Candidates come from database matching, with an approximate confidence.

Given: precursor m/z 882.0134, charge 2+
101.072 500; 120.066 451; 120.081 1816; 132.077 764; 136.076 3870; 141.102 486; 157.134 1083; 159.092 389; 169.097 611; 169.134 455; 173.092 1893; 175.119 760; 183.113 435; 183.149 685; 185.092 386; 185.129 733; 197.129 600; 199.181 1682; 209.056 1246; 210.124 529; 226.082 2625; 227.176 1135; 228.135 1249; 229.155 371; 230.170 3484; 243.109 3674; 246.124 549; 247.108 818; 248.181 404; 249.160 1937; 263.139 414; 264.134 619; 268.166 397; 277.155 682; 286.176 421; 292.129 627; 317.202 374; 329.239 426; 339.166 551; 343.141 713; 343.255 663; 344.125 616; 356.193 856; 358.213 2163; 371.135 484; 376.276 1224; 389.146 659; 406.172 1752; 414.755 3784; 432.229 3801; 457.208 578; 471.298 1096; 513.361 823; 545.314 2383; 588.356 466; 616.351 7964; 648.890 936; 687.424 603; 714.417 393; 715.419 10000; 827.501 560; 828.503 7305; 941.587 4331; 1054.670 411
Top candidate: [TMT6plex]-SDIAVLLINQYIAT (confidence 0.99)
Elemental formula: C78[13C]4H136N17[15N]O24
Monoisotopic mass: 1762.0079 Da
Cleavages seen: 9 of 13
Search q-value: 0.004
Observed mass: 1762.012 Da
Assignments:
101.072 500 <immonium Q>; 120.066 451 <y1>; 120.081 1816 <?>; 132.077 764 <?>; 136.076 3870 <immonium Y>; 141.102 486 <?>; 157.134 1083 <int IA-28>; 159.092 389 <?>; 169.097 611 <?>; 169.134 455 <?>; 173.092 1893 <y2-18>; 175.119 760 <?>; 183.113 435 <?>; 183.149 685 <?>; 185.092 386 <?>; 185.129 733 <int IA>; 197.129 600 <?>; 199.181 1682 <int LL-28>; 209.056 1246 <?>; 210.124 529 <?>; 226.082 2625 <?>; 227.176 1135 <int LL>; 228.135 1249 <int IN>; 229.155 371 <?>; 230.170 3484 <tag ion>; 243.109 3674 <int NQ>; 246.124 549 <?>; 247.108 818 <?>; 248.181 404 <?>; 249.160 1937 <int YI-28>; 263.139 414 <?>; 264.134 619 <int QY-28>; 268.166 397 <?>; 277.155 682 <int YI>; 286.176 421 <y3-18>; 292.129 627 <int QY>; 317.202 374 <b1>; 329.239 426 <?>; 339.166 551 <?>; 343.141 713 <?>; 343.255 663 <?>; 344.125 616 <?>; 356.193 856 <int INQ>; 358.213 2163 <?>; 371.135 484 <?>; 376.276 1224 <?>; 389.146 659 <?>; 406.172 1752 <int NQY>; 414.755 3784 <?>; 432.229 3801 <b2>; 457.208 578 <?>; 471.298 1096 <?>; 513.361 823 <?>; 545.314 2383 <b3>; 588.356 466 <a4>; 616.351 7964 <b4>; 648.890 936 <?>; 687.424 603 <a5>; 714.417 393 <?>; 715.419 10000 <b5>; 827.501 560 <?>; 828.503 7305 <b6>; 941.587 4331 <b7>; 1054.670 411 <b8>

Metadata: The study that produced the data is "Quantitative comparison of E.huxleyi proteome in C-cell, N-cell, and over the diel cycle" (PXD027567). Derived from Emiliania huxleyi. The protease used was trypsin. Spectra were recorded on Q Exactive HF using HCD fragmentation.